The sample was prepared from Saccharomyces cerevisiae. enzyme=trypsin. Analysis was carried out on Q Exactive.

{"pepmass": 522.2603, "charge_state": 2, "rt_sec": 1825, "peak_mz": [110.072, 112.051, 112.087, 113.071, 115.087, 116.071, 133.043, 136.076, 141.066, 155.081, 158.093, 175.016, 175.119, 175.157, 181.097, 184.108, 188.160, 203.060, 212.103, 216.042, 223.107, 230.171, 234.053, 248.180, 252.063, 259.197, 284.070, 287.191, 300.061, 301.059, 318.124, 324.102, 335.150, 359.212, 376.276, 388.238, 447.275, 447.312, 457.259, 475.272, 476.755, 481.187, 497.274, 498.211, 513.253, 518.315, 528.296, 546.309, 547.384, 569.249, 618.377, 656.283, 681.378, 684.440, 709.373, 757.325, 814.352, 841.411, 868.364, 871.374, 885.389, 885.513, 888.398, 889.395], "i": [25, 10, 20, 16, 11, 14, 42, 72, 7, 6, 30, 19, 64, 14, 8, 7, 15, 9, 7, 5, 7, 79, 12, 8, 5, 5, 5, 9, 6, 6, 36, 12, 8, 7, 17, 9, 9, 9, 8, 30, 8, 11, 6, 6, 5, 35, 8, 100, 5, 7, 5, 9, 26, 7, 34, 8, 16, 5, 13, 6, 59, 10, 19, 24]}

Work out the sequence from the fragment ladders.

For the precursor at m/z 522.2603 in charge state 2+, the neutral mass is 1042.506 Da.

The y series is read from the C-terminus and starts from water plus a proton (19.018):
y1 175.119: +156.101 = R
y2 335.150: +160.031 = C(+57.02)
y3 498.211: +163.061 = Y
y4 569.249: +71.038 = A
y5 656.283: +87.034 = S
y6 757.325: +101.042 = T
MH+ minus the last y ion: 286.19 = G with the terminal +229.16

b ions in order from the N-terminus, measured from a proton (1.007):
b1 287.191: +286.184 = G with the terminal +229.16
b2 388.238: +101.047 = T
b3 475.272: +87.034 = S
b4 546.309: +71.037 = A
b5 709.373: +163.064 = Y
(MH+ - H2O) less the final b ion: 316.13 = a mass that would fit C(+57.02) + R

[+229.1629]-GTSAYC[+57.0215]R, calculated mass 1042.507 Da, is the peptide that was matched.

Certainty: confident
Fragment assignments:
546.309: b4
230.171: cleaved tag
136.076: imm. Y
175.119: y1
133.043: imm. C(cam)
318.124: y2-17
518.315: a4
709.373: b5
475.272: b3
158.093: y1-17
681.378: a5
112.087: imm. R-17
324.102: int. YC[+57.0215]
481.187: y3-17
656.283: y5
287.191: b1
447.275: a3
388.238: b2
757.325: y6
457.259: b3-18
335.150: y2
528.296: b4-18
569.249: y4
498.211: y3
513.253: p-18(2+)
259.197: a1